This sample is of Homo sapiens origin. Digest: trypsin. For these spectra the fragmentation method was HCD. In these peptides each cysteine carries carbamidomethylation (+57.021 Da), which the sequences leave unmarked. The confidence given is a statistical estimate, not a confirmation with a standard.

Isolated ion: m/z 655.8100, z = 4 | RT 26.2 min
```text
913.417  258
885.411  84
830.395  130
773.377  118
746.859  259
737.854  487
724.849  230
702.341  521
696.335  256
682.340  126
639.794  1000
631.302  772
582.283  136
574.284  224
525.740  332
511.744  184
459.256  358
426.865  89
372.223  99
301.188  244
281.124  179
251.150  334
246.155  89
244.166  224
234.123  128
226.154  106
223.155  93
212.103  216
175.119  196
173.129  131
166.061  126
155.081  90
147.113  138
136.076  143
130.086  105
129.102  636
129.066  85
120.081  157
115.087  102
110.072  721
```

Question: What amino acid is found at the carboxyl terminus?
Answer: Lysine, K.

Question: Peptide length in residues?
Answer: Number of residues: 27.

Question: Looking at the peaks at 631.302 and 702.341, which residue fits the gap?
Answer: The gap amounts to 71.039; the matching residue is alanine (A) at residue mass 71.037.

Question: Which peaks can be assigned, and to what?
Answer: 147.113 (y1+) | 244.166 (y2+) | 301.188 (y3+) | 372.223 (y4+) | 459.256 (y5+) | 574.284 (y6+) | 631.302 (y7+) | 702.341 (y8+) | 773.377 (y9+) | 830.395 (y10+) | 913.417 (b9+) | 525.740 (b10++) | 582.283 (b11++) | 639.794 (b12++) | 426.865 (b12+++) | 696.335 (b13++) | 746.859 (b14++) | 129.102 (y1-H2O+) | 130.086 (y1-NH3+) | 226.154 (y2-H2O+) | 737.854 (b14-H2O++) | 885.411 (a9+) | 129.066 (int(GA)) | 155.081 (int(GP)) | 212.103 (int(PN)) | 223.155 (int(HL-CO)) | 251.150 (int(HL)) | 110.072 (imm. H)

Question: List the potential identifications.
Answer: SRSHTSEGAHLDITPNSGAAGN[Deamidated]SAGPK (prob. 0.90)

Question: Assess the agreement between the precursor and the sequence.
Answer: Calculation gives m/z 655.8141, hence an error of -6.3 ppm.